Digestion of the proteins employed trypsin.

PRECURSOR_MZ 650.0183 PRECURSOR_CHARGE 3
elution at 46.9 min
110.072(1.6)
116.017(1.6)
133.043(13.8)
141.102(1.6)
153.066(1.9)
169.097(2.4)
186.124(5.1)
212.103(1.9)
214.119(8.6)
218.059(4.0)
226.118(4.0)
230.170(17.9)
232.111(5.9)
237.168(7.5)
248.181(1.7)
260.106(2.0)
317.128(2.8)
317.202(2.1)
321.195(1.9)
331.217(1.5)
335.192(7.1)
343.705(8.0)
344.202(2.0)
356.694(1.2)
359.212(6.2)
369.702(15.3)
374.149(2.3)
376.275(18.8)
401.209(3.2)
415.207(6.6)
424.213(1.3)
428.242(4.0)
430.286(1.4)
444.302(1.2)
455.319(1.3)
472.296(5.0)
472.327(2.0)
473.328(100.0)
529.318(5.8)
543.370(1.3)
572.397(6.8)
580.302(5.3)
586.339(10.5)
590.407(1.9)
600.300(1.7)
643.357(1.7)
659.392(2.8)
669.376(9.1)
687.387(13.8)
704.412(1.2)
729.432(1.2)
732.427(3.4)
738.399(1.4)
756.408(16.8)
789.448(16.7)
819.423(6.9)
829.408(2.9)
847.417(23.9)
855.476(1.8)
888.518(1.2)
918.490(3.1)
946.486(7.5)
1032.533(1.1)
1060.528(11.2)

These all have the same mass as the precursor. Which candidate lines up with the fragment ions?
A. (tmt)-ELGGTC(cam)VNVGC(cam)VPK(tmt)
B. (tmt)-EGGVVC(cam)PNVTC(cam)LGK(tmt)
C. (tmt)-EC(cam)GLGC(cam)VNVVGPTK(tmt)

A

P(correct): 99%
Peak labels:
mz,ion
376.275,y1
473.328,y2
237.168,y2^2
572.397,y3
732.427,y4
789.448,y5
888.518,y6
359.212,b1
472.296,b2
529.318,b3
586.339,b4
687.387,b5
847.417,b6
946.486,b7
1060.528,b8
455.319,y2-H2O
669.376,b5-H2O
829.408,b6-H2O
331.217,a1
444.302,a2
659.392,a5
819.423,a6
918.490,a7
1032.533,a8
186.124,internal VN-CO
214.119,internal VN
218.059,internal GC(cam)
232.111,internal C(cam)V-CO
260.106,internal C(cam)V
317.128,internal VGC(cam)
374.149,internal C(cam)VN
133.043,immonium C(cam)
230.170,tag ion